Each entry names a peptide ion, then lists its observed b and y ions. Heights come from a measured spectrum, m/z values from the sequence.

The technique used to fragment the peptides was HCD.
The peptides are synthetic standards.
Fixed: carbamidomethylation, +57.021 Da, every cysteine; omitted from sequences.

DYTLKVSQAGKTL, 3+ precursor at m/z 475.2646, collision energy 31
132.102 30 y1
233.150 39 y2
279.098 47 b2
361.245 7 y3
380.145 13 b3
418.266 36 y4
466.282 51 y9++
489.303 43 y5
522.824 43 y10++
573.348 100 y11++
617.362 10 y6
646.846 4 b12++
704.394 36 y7
720.393 7 b6
803.462 37 y8
807.425 4 b7
931.557 21 y9

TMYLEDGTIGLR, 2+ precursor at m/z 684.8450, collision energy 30
175.119 8 y1
233.095 62 b2
288.203 2 y2
345.224 13 y3
396.159 35 b3
458.309 6 y4
509.243 3 b4
559.356 4 y5
568.801 2 y10++
616.378 40 y6
731.405 50 y7
860.447 100 y8
973.531 78 y9
1136.595 84 y10

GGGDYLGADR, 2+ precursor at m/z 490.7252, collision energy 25
115.050 6 b2
172.072 8 b3
175.119 5 y1
287.099 22 b4
290.146 5 y2
347.680 3 y6++
361.183 6 y3
418.204 100 y4
450.162 16 b5
462.215 1 y9++
531.289 44 y5
563.246 8 b6
694.352 16 y6
809.379 4 y7
866.400 3 y8

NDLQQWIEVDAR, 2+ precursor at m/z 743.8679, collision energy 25
175.119 6 y1
230.077 61 b2
246.156 42 y2
343.161 87 b3
361.183 41 y3
460.251 27 y4
471.220 31 b4
508.762 3 y8++
572.791 9 y9++
589.294 82 y5
599.278 29 b5
629.333 13 y10++
702.378 81 y6
785.358 21 b6
888.457 100 y7
898.442 11 b7
1016.516 85 y8
1027.484 4 b8
1126.553 6 b9
1144.575 52 y9
1241.580 1 b10
1257.659 8 y10

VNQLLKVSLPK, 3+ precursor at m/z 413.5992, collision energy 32
147.113 13 y1
214.119 9 b2
244.166 100 y2
336.226 6 y6++
342.177 7 b3
357.250 7 y3
392.768 5 y7++
444.282 21 y4
449.310 8 y8++
455.261 3 b4
513.340 5 y9++
543.350 29 y5
570.361 28 y10++
671.445 27 y6
696.440 5 b6
784.529 27 y7
795.509 1 b7
897.613 20 y8

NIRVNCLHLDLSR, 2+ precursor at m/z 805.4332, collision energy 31
175.119 31 y1
228.134 7 b2
262.151 8 y2
375.235 100 y3
384.235 12 b3
490.262 14 y4
504.264 15 b8++
560.806 5 b9++
597.347 1 b5
603.346 7 y5
613.819 4 y10++
618.319 35 b10++
674.861 15 b11++
691.870 7 y11++
718.377 7 b12++
740.405 15 y6
748.412 5 y12++
757.377 3 b6
853.489 5 y7
870.461 11 b7
1007.520 9 b8
1013.520 5 y8
1120.604 4 b9
1127.563 14 y9
1226.631 15 y10
1235.631 62 b10
1348.715 3 b11
1435.747 5 b12